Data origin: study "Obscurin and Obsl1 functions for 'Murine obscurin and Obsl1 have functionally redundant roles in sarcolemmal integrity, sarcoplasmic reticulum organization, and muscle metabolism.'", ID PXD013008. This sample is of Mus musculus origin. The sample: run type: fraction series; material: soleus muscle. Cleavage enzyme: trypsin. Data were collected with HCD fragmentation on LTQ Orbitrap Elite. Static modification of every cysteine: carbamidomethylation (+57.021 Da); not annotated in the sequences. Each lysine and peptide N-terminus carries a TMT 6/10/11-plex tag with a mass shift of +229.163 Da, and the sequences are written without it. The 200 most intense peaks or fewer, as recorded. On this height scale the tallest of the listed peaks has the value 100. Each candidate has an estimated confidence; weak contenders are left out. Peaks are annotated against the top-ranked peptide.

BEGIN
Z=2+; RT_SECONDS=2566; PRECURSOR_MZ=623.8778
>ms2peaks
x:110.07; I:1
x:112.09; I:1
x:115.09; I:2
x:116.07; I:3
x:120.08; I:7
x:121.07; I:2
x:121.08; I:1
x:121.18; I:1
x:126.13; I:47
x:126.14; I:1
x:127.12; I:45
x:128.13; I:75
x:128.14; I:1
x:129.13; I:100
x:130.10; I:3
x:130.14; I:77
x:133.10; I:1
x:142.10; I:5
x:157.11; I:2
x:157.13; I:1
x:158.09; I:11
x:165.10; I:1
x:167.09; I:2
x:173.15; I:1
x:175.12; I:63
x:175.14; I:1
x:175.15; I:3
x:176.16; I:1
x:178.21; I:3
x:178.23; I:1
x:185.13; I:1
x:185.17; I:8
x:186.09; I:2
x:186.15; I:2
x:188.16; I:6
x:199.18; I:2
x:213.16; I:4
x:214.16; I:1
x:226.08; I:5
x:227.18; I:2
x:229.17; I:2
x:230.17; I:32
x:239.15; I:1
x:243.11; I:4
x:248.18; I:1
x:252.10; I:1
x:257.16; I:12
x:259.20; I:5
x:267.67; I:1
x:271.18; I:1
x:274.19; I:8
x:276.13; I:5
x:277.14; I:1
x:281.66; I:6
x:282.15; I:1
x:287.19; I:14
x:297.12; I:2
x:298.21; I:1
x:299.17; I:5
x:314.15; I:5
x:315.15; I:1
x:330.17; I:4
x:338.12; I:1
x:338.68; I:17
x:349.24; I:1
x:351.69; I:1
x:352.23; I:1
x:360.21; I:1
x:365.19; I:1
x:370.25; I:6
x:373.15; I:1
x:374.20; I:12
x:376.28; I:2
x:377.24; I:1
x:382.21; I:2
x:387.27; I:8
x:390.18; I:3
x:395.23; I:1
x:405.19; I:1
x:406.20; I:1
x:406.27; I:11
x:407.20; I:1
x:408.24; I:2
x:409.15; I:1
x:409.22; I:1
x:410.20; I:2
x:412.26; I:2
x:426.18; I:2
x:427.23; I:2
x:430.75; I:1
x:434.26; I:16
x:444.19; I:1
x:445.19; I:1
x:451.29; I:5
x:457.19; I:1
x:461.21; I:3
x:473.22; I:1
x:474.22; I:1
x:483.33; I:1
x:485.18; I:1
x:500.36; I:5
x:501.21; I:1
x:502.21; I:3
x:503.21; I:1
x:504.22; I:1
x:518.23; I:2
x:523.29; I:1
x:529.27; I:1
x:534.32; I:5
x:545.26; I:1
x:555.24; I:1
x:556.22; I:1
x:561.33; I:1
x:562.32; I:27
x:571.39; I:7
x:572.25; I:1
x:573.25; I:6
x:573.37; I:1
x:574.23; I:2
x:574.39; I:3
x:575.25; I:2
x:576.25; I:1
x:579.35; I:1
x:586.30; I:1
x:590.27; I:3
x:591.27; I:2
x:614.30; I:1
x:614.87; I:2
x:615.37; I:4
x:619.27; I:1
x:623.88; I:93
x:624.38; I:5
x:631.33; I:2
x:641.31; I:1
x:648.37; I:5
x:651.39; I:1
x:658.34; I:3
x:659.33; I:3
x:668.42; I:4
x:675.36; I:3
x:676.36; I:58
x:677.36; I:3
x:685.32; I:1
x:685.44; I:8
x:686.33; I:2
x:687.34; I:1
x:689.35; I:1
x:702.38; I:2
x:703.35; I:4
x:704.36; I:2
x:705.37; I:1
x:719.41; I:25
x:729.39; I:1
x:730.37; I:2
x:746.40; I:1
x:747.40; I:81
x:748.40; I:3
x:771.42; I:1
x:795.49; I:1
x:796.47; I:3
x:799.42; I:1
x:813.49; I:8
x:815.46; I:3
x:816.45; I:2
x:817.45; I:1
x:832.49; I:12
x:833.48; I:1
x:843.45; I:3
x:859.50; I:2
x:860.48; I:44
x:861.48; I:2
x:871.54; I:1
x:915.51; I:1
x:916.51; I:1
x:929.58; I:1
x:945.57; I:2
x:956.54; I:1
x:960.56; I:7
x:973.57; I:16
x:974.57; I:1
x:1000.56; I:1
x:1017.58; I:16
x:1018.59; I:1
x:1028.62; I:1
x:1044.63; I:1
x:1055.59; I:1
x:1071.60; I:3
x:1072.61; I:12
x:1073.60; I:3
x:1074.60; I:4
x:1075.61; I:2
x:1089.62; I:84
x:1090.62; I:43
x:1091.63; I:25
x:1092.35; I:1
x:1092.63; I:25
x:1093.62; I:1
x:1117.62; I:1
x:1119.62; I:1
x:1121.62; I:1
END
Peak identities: y1 +R at 175.12, y2 +V at 274.19, y3 +L at 387.27, y4 +I at 500.36, y5 +A at 571.39, y6 +N at 685.44, y7 +Q at 813.49, y8 +F at 960.56, b1 +G at 287.19, b2 +F at 434.26, b3 +Q at 562.32, b4 +N at 676.36, b5 +A at 747.40, b6 +I at 860.48, b7 +L at 973.57, y1-H2O at 157.11, y1-NH3 at 158.09, y2-NH3 at 257.16, y3-NH3 at 370.25, y4-NH3 at 483.33, y6-NH3 at 668.42, y7-NH3 at 796.47, b4-NH3 at 659.33, b5-H2O at 729.39, b5-NH3 at 730.37, b6-NH3 at 843.45, b7-NH3 at 956.54, a1 at 259.20, a2 at 406.27, a3 at 534.32, a4 at 648.37, a5 at 719.41, a6 at 832.49, a7 at 945.57, precursor-H2O 2+ at 614.87, precursor-NH3 2+ at 615.37, precursor 2+ at 623.88, internal-AI-CO at 157.13, internal-AI at 185.13, internal-LV-CO at 185.17, internal-NA at 186.09, internal-IL-CO at 199.18, internal-LV at 213.16, internal-IL at 227.18, internal-QN at 243.11, internal-FQ at 276.13, internal-AIL at 298.21, internal-NAI at 299.17, internal-QNA at 314.15, internal-FQN at 390.18, internal-NAIL at 412.26, internal-QNAI at 427.23, imm(R-NH3) at 112.09, imm(F) at 120.08, cleaved tag at 230.17, reporter ion at 126.13, reporter ion at 126.14, reporter ion at 127.12, reporter ion at 128.13, reporter ion at 129.13, reporter ion at 130.14, internal-FQ M+1 at 277.14, precursor 2+ M+1 at 624.38, b5 M+1 at 748.40, b6 M+1 at 861.48, b7 M+1 at 974.57
ID: GFQNAILVR
Conf.: likely
Other candidates: GFQNALIVR, long shot